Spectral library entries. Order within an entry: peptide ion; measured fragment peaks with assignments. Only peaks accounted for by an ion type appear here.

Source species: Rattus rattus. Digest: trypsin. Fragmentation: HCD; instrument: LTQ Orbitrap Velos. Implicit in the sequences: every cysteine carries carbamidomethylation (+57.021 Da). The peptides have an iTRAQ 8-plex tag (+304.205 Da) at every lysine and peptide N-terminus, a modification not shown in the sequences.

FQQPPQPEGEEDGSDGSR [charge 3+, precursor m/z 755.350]
- 101.071 / 88 immonium Q
- 175.119 / 116 y1
- 199.108 / 120 int. PE-CO
- 226.119 / 165 int. QP
- 227.103 / 130 int. PE
- 284.123 / 46 int. PEG
- 305.210 / 66 whole tag
- 319.172 / 363 y3
- 323.171 / 382 int. QPP
- 413.166 / 46 int. PEGE
- 424.283 / 61 a1
- 452.278 / 363 b1
- 552.342 / 61 a2
- 578.253 / 342 y6
- 580.336 / 425 b2
- 617.745 / 109 y12(2+)
- 680.400 / 156 a3
- 693.280 / 118 y7
- 708.395 / 1000 b3
- 778.827 / 163 y15(2+)
- 822.324 / 124 y8
- 1008.387 / 225 y10
- 1030.559 / 116 b6
- 1137.428 / 56 y11
- 1234.483 / 209 y12
Probability correct: 99%

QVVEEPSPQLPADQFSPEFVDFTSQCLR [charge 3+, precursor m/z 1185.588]
- 141.102 / 113 int. PA-CO
- 157.097 / 74 int. PS-CO
- 169.097 / 142 int. PA
- 175.119 / 167 y1
- 185.092 / 102 int. PS
- 198.124 / 78 int. PQ-CO
- 199.108 / 92 int. EP-CO
- 226.118 / 767 int. PQ
- 227.103 / 262 int. EP
- 244.092 / 120 int. DQ
- 284.124 / 417 int. PAD
- 339.202 / 173 int. PQL
- 374.171 / 177 y6-NH3(2+)
- 410.203 / 155 int. PSPQ
- 412.182 / 435 int. PADQ
- 433.268 / 613 b1
- 448.233 / 139 y3
- 504.342 / 117 a2
- 523.287 / 62 int. PSPQL
- 532.336 / 547 b2
- 559.250 / 121 int. PADQF
- 576.291 / 72 y4
- 631.405 / 464 b3
- 646.284 / 89 int. PADQFS
- 663.324 / 249 y5
- 760.447 / 527 b4
- 764.370 / 236 y6
- 861.494 / 92 a5
- 889.490 / 1000 b5
- 911.440 / 325 y7
- 1026.466 / 325 y8
- 1055.567 / 157 b7-H2O
- 1073.577 / 390 b7
- 1125.533 / 123 y9
Probability correct: 99%

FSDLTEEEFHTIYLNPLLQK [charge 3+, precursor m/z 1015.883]
- 102.055 / 97 immonium E
- 110.071 / 1000 immonium H
- 183.149 / 104 int. PL-CO
- 211.145 / 119 int. PL
- 221.104 / 115 int. HT-H2O
- 239.113 / 137 int. HT
- 259.093 / 106 int. EE
- 285.135 / 132 int. FH
- 305.210 / 105 whole tag
- 325.188 / 93 int. LNP
- 451.315 / 259 y1
- 452.279 / 280 b1
- 562.348 / 98 y2-NH3
- 579.373 / 72 y2
- 654.337 / 435 b3
- 692.458 / 89 y3
- 767.422 / 176 b4
- 770.362 / 90 b10(2+)
- 811.888 / 142 b11-H2O(2+)
- 820.889 / 76 b11(2+)
- 850.456 / 94 b5-H2O
- 868.475 / 104 b5
- 902.596 / 116 y5
- 997.512 / 177 b6
- 1126.551 / 120 b7
- 1255.594 / 226 b8
- 1402.670 / 133 b9
- 1403.656 / 102 b9 M+1
Probability correct: 99%